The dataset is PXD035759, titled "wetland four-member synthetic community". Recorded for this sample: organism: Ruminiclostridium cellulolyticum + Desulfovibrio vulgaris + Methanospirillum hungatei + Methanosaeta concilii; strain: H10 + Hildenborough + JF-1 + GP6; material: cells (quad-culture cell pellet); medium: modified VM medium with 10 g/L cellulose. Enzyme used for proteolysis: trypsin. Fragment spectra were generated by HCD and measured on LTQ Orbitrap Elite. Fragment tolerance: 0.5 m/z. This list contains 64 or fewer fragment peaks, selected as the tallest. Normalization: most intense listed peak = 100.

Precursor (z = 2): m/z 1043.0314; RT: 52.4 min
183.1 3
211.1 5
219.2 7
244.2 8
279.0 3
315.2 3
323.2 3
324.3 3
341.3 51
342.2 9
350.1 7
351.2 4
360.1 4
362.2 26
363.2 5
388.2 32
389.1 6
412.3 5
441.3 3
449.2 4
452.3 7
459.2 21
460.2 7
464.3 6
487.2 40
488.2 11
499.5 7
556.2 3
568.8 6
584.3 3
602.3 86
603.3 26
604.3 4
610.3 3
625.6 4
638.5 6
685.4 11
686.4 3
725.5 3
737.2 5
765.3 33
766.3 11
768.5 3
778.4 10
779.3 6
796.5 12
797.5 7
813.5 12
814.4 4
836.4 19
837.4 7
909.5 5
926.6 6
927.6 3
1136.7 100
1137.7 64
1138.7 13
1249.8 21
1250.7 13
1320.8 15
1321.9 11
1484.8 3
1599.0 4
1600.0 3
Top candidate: (pyro)-QEFVDYALPLIQGESAPPK (near certain)
Formula: C97H145N21O30; Calculated mass: 2084.0466 Da; Precursor error: +0.8 ppm; Explained intensity: 81%; Protein's organism: Ruminiclostridium cellulolyticum; Residues whose order the peaks leave open: Q1-F3, P9-L10, G13-E14, P18-K19
Ion assignments: 1136.7: y11, 602.3: b5, 1137.7: y11 isotope, 341.3: y3, 487.2: b4, 765.3: b6, 388.2: b3, 603.3: b5 isotope, 1249.8: y12, 459.2: a4, 836.4: b7, 1320.8: y13, 1250.7: y12 isotope, 796.5: y8-NH3, 813.5: y8, 766.3: b6 isotope, 685.4: y7, 1321.9: y13 isotope, 488.2: b4 isotope, 244.2: y2, 837.4: b7 isotope, 499.5: y5, 797.5: y8-NH3 isotope, 389.1: b3 isotope, 568.8: y11(2+), 926.6: y9, 412.3: y4, 909.5: y9-NH3, 814.4: y8 isotope, 360.1: a3, 625.6: y12(2+), 1599.0: y15, 584.3: b5-H2O, 686.4: y7 isotope, 610.3: y6-H2O, 1600.0: y15 isotope, 323.2: y3-H2O, 927.6: y9 isotope